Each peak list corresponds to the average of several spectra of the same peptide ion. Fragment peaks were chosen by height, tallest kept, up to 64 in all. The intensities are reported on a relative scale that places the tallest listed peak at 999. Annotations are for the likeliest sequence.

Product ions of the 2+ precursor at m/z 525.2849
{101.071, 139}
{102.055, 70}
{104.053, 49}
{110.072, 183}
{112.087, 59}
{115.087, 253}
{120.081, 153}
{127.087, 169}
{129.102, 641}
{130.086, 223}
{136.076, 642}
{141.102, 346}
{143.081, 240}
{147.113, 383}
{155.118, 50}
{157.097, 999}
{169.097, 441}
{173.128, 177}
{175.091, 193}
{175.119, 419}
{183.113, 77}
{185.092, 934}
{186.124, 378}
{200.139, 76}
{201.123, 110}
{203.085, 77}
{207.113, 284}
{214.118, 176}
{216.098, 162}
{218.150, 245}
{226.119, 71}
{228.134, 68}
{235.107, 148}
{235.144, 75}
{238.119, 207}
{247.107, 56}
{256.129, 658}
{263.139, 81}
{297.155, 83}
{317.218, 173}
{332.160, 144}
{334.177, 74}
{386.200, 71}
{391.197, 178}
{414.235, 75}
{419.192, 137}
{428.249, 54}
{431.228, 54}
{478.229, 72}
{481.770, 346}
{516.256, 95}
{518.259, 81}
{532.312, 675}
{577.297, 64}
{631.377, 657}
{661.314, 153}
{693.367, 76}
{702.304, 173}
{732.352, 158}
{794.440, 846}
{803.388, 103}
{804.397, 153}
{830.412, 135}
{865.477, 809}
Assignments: y1+ (147.113) | y2+ (218.150) | y3+ (317.218) | y5+ (532.312) | y6+ (631.377) | y7+ (794.440) | y8+ (865.477) | y9++ (481.770) | b2+ (185.092) | b3+ (256.129) | b4+ (419.192) | b5+ (518.259) | y1-H2O+ (129.102) | y1-NH3+ (130.086) | y2-H2O+ (200.139) | y2-NH3+ (201.123) | y4-NH3+ (428.249) | b3-H2O+ (238.119) | a2+ (157.097) | a3+ (228.134) | a4+ (391.197) | internal-PA-CO (141.102) | internal-PA (169.097) | internal-AY-CO (207.113) | internal-SQ (216.098) | internal-AY (235.107) | internal-YV-CO (235.144) | internal-YV (263.139) | internal-PAY (332.160) | internal-AYV (334.177) | internal-SQVA (386.200) | internal-VSQV (414.235) | internal-PAYV (431.228) | internal-YVSQ (478.229) | imm. Q (101.071) | imm. Y (136.076)
Interpretation: SPAYVSQVAK [99%]
Mods: none
Formula: C47H76N12O15
Calculated monoisotopic mass: 1048.5553 Da
Intensity explained: 74%
Cleavages seen: 8 of 9
Protein match: Ubiquinone biosynthesis protein UbiU (ubiU, P45527)
Taxon: Escherichia coli
Order not fixed by the main ion series: S6-Q7

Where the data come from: This sample is of Escherichia coli origin. Fragmentation technique: HCD.